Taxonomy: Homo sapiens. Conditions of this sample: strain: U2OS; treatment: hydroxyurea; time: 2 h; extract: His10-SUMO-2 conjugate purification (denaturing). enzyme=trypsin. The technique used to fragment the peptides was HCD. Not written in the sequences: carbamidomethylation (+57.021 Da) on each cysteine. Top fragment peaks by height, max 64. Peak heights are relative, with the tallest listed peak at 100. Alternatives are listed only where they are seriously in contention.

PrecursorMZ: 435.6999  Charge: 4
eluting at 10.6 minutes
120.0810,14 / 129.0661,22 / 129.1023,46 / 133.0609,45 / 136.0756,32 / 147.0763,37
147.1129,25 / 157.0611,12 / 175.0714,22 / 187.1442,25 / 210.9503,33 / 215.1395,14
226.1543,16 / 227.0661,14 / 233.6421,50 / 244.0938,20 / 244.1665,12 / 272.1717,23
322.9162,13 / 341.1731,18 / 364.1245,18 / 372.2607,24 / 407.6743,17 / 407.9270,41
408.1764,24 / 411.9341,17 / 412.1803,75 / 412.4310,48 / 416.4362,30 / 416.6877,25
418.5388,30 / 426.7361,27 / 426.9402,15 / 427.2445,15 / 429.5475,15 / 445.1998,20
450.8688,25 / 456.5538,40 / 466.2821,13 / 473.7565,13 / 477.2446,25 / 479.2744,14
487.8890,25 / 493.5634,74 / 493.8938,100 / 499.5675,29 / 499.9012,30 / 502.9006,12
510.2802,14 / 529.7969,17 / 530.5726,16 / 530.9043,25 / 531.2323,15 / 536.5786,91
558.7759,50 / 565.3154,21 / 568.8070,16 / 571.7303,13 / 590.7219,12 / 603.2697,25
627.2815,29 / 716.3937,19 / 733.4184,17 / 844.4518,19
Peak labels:
129.1023	y1-H2O+
136.0756	Y immonium
147.1129	y1+
227.0661	b2-NH3+
233.6421	y3++
244.0938	b2+
418.5388	y9+++
456.5538	y10+++
466.2821	y3+
477.2446	y7++
499.5675	y11+++
499.9012	y11+++ isotope
558.7759	y8++
571.7303	b9-NH3++
Peptide matches:
1. DQENHYTDRDYRK, probability 0.99
Modified residues: none
Formula: C72H106N24O27
Calculated mass: 1738.7659 Da
Backbone bonds with an ion: 7 of 12
Protein: Nuclear speckle splicing regulatory protein 1 (NSRP1, Q9H0G5)
Taxon: Homo sapiens
Neutral mass: 1738.770 Da
Order taken from the database: D1-Q2, T7-D10, Y11-R12